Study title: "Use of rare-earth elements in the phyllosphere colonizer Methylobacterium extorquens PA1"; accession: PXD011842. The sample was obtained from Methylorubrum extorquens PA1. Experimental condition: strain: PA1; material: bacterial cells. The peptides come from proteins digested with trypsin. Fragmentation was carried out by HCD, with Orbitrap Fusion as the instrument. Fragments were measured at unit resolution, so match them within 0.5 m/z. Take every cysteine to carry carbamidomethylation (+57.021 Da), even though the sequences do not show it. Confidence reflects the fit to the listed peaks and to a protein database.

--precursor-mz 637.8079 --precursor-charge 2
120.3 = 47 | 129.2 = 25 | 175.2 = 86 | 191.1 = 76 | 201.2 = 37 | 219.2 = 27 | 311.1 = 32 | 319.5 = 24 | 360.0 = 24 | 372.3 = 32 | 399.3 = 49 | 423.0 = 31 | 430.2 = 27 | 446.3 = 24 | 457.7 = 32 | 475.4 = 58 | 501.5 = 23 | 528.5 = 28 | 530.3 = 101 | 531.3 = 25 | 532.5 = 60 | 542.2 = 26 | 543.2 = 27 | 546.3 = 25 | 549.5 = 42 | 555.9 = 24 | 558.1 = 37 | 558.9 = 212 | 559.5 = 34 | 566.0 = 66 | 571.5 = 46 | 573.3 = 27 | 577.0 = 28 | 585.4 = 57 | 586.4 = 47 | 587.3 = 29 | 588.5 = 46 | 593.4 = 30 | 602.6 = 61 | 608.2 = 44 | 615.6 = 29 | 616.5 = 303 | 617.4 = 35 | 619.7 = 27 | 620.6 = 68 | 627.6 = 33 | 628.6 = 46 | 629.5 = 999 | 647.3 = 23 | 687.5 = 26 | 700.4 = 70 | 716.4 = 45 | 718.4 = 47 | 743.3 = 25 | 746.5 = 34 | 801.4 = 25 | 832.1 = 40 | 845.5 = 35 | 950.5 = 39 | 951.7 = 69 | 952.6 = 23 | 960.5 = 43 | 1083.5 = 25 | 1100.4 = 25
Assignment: (carb)-DRDEAIGNSVR
Match probability: 80%
Neutral mass: 1273.601 Da
What each peak is: 558.9 y10++ | 175.2 y1 | 475.4 y4 | 716.4 y7 | 960.5 y9 | 845.5 y8 | 430.2 b3 | 542.2 b4-NH3 | 1083.5 b10-NH3 | 1100.4 b10 | 743.3 b6